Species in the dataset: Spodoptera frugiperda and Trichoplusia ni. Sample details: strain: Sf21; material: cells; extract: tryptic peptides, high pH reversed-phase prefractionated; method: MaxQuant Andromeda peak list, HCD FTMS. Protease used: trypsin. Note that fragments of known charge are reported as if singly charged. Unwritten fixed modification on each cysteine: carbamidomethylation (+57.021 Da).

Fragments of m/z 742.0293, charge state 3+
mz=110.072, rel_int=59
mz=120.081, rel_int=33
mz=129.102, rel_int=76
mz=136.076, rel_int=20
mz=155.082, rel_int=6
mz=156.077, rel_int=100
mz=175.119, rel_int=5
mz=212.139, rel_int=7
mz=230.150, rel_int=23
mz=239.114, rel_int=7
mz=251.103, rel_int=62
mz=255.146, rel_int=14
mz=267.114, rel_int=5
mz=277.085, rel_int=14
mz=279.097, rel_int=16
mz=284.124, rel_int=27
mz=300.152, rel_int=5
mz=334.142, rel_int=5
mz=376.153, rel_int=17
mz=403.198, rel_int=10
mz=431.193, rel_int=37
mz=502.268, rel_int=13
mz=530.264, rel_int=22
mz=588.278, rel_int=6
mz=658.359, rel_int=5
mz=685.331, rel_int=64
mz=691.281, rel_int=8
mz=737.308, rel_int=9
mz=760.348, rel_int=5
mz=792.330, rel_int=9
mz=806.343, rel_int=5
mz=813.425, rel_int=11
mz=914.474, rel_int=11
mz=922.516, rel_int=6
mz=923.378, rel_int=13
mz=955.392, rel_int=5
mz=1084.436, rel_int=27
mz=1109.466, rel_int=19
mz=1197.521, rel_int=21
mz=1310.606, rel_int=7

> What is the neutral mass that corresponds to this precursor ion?
Neutral mass: 2223.066 Da; formula: (m/z − 1.00728) × 3.

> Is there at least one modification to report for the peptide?
None.

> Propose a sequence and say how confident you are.
DYFGAHTYELITKPGEFVH, 99%

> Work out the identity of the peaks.
156.077 y1, 255.146 y2, 588.278 y5, 685.331 y6, 813.425 y7, 914.474 y8, 279.097 b2, 691.281 b6, 792.330 b7, 955.392 b8, 1084.436 b9, 1197.521 b10, 1310.606 b11, 251.103 a2, 155.082 internal PG, 212.139 internal TK-H2O, 230.150 internal TK, 239.114 internal HT, 284.124 internal PGE, 334.142 internal GEF, 431.193 internal PGEF, 530.264 internal PGEFV, 110.072 imm(H), 120.081 imm(F), 136.076 imm(Y)